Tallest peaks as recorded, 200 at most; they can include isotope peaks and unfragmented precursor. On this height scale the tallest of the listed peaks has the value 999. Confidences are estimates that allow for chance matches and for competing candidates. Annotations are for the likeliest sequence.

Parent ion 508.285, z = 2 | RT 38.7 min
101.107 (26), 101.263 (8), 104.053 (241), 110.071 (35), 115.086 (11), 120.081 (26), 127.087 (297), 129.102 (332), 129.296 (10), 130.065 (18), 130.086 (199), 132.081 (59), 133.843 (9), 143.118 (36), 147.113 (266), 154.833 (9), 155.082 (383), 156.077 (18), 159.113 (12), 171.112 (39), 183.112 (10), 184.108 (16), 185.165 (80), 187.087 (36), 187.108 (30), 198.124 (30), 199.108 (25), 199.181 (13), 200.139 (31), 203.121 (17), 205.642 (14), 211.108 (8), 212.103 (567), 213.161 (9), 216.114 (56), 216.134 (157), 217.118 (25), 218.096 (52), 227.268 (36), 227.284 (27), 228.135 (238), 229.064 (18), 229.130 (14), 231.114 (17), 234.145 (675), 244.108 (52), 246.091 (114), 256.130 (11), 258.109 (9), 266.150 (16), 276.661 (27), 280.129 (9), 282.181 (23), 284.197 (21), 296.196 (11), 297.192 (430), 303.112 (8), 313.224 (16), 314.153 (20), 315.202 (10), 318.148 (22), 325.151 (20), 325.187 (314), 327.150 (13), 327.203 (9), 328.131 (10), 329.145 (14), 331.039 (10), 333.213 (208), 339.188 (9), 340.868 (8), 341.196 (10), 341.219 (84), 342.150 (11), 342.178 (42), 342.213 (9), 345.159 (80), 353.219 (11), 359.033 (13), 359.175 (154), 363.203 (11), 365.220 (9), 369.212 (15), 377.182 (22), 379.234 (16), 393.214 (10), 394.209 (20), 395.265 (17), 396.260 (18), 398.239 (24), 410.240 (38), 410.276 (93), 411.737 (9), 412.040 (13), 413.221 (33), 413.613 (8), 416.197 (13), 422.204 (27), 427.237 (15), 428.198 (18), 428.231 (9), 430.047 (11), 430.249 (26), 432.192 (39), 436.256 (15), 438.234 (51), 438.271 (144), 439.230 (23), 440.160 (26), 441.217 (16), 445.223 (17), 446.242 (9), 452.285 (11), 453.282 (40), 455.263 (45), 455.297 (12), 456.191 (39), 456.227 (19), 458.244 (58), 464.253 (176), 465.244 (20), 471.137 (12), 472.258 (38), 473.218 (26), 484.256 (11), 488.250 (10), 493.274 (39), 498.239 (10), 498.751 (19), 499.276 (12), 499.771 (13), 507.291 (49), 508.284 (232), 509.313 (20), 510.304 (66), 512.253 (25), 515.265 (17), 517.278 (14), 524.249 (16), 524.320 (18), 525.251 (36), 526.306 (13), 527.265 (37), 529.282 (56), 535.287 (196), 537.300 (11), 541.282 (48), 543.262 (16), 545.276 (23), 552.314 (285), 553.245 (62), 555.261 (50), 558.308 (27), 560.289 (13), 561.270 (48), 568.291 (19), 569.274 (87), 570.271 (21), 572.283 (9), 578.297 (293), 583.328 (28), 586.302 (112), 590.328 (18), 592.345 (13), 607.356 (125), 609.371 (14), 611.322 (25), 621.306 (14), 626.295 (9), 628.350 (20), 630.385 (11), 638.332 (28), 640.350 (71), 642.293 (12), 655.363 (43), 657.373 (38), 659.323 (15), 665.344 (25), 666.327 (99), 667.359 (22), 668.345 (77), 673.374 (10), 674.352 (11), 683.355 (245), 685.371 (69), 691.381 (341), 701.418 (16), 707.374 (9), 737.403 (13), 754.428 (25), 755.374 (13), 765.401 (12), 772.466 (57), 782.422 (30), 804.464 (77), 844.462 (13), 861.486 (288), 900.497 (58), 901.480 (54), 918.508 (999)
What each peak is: 147.113 [y1 +K], 234.145 [y2 +S], 333.213 [y3 +V], 464.253 [y4 +M], 578.297 [y5 +N], 691.381 [y6 +L], 804.464 [y7 +L], 861.486 [y8 +G], 918.508 [y9 +G], 155.082 [b2 +PG], 212.103 [b3 +G], 325.187 [b4 +L], 438.271 [b5 +L], 552.314 [b6 +N], 683.355 [b7 +M], 782.422 [b8 +V], 129.102 [y1-H2O], 130.086 [y1-NH3], 216.134 [y2-H2O], 315.202 [y3-H2O], 446.242 [y4-H2O], 560.289 [y5-H2O], 561.270 [y5-NH3], 673.374 [y6-H2O], 674.352 [y6-NH3], 844.462 [y8-NH3], 900.497 [y9-H2O], 901.480 [y9-NH3], 535.287 [b6-NH3], 665.344 [b7-H2O], 666.327 [b7-NH3], 765.401 [b8-NH3], 127.087 [a2], 184.108 [a3], 297.192 [a4], 410.276 [a5], 524.320 [a6], 655.363 [a7], 754.428 [a8], 499.276 [p-H2O++], 499.771 [p-NH3++], 508.284 [p++], 143.118 [internal-GL-CO], 159.113 [internal-VS-CO], 171.112 [internal-GL], 187.108 [internal-VS], 200.139 [internal-LN-CO], 203.121 [internal-MV-CO], 218.096 [internal-NM-CO], 228.135 [internal-LN], 231.114 [internal-MV], 246.091 [internal-NM], 284.197 [internal-GLL], 318.148 [internal-MVS], 341.219 [internal-LLN], 345.159 [internal-NMV], 359.175 [internal-LNM], 398.239 [internal-GLLN], 432.192 [internal-NMVS], 458.244 [internal-LNMV], 472.258 [internal-LLNM], 101.107 [K immonium], 104.053 [M immonium]
Leading candidate: PGGLLNMVSK
Assignment confidence: 99%
Modified residues: none
Chemical formula: C44H78N12O13S
Matched intensity: 73%
Neutral mass: 1014.555 Da
Termini: one end was not made by the enzyme

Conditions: Proteolysis: trypsin. The method of fragmentation was HCD.